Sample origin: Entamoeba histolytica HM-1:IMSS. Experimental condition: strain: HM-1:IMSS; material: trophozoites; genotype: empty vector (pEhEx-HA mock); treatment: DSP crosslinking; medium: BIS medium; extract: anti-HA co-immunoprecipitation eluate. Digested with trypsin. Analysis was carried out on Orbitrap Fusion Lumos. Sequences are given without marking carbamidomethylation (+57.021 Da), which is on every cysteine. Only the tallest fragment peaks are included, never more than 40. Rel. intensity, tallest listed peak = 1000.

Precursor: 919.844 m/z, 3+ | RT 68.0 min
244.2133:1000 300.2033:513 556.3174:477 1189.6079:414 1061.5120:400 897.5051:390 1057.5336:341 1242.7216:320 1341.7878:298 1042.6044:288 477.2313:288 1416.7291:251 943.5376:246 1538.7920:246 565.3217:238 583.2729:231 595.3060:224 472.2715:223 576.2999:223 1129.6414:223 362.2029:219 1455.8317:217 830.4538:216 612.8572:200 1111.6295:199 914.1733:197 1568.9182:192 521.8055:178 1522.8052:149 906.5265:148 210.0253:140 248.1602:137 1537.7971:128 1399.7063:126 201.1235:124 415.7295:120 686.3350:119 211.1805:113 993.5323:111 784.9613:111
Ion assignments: y2+ = 248.1602 | y3+ = 362.2029 | y4+ = 477.2313 | y5+ = 576.2999 | y9+ = 1061.5120 | y10+ = 1189.6079 | y10++ = 595.3060 | y12+ = 1416.7291 | b7+ = 830.4538 | b7++ = 415.7295 | b8+ = 943.5376 | b8++ = 472.2715 | b9+ = 1042.6044 | b9++ = 521.8055 | b10+ = 1129.6414 | b10++ = 565.3217 | b11+ = 1242.7216 | b12+ = 1341.7878 | b13+ = 1455.8317 | b14+ = 1568.9182 | b14++ = 784.9613 | b16++ = 906.5265 | y12-NH3+ = 1399.7063 | b10-H2O+ = 1111.6295 | b10-H2O++ = 556.3174 | b11-H2O++ = 612.8572 | parent-NH3+++ = 914.1733 | int SL = 201.1235
Match: IATRPQYIVSLVNIKDEQIVDNTK - high
Formula: C122H205N33O39 | Monoisotopic mass: 2756.5072 Da | Bonds covered: 14 of 23 | Source protein: Ral GTPase-activating protein subunit alpha/beta N-terminal domain-containing protein (EHI_140360, C4M484) | Position in protein: 850-873 | Measured neutral mass: 2756.510 Da | Residues whose order the peaks leave open: I1-Y7, E17-I19, T23-K24